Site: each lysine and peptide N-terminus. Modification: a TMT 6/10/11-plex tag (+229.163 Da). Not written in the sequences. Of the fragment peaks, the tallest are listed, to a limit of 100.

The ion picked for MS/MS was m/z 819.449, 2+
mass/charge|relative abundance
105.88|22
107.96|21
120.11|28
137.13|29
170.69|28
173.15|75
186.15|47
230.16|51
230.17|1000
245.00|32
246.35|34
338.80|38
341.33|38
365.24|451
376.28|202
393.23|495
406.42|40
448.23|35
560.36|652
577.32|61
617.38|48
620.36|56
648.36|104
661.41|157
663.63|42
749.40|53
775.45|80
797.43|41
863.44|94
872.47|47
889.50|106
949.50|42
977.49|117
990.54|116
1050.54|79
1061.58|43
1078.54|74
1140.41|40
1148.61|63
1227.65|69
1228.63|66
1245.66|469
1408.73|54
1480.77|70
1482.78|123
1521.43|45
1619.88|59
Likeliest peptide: YPSATNNTPSK - very high
Modified residues: only the fixed ones | Elemental formula: C66[13C]8H118N16[15N]2O23 | Calculated mass: 1636.8826 Da | Cleavages seen: 9 of 10 | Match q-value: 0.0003 | From protein: Gem-associated protein 5 (GEMIN5, A0A8C0N1W9) | Residues: 1187-1197 | Measured neutral mass: 1636.883 Da
Annotation: y1 = 376.28; y3 = 560.36; y4 = 661.41; y5 = 775.45; y6 = 889.50; y7 = 990.54; y8 = 1061.58; y9 = 1148.61; y10 = 1245.66; b1 = 393.23; b3 = 577.32; b4 = 648.36; b5 = 749.40; b6 = 863.44; b7 = 977.49; b8 = 1078.54; y6-NH3 = 872.47; y10-H2O = 1227.65; y10-NH3 = 1228.63; a1 = 365.24; a4 = 620.36; a8 = 1050.54; cleaved tag = 230.17

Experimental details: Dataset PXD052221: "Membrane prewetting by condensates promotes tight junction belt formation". The biological source of the sample is Canis lupus familiaris. Recorded for this sample: strain: MDCK-II. Peptides were produced with trypsin as the protease. The measurements were made on Orbitrap Fusion Lumos.